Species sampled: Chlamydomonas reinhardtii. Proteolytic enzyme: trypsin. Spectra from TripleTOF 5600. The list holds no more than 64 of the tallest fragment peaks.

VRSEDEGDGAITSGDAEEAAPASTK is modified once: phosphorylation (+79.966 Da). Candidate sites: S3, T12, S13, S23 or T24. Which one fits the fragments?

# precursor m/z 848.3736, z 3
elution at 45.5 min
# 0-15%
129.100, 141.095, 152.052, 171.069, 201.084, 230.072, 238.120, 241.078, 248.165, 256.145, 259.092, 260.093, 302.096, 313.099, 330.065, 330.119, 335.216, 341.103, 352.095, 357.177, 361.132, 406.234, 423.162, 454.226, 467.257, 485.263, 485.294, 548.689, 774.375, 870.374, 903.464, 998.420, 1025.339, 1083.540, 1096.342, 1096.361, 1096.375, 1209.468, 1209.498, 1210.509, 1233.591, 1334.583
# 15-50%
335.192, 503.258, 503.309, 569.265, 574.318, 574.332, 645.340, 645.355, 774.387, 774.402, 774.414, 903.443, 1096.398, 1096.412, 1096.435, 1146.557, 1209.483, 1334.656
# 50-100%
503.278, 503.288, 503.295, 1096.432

S3 is the site: VRS(+79.97)EDEGDGAITSGDAEEAAPASTK. The ions b9 at 1025.339, b10 at 1096.398 and b11 at 1209.483 fit S3 and not T12. Take b9 at 1025.339, b10 at 1096.398 and b11 at 1209.483: this evidence fits S3 and not S13. Ion(s) y3 at 335.192, y5 at 503.278 and y6 at 574.318: match for S3, no match for S23.

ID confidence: 99%
Fragment assignments: {"y5": 503.278, "y3": 335.192, "y6": 574.318, "y7": 645.355, "y8": 774.402, "b10": 1096.398, "b22-17^2": 1096.435, "b5-98": 569.265, "y9": 903.443, "b11": 1209.483, "b8-98": 870.374, "b10-98": 998.420, "b9": 1025.339, "y14": 1334.583, "y2": 248.165, "internal DEG": 302.096, "internal DGAI": 357.177, "y4": 406.234, "y5-18": 485.263}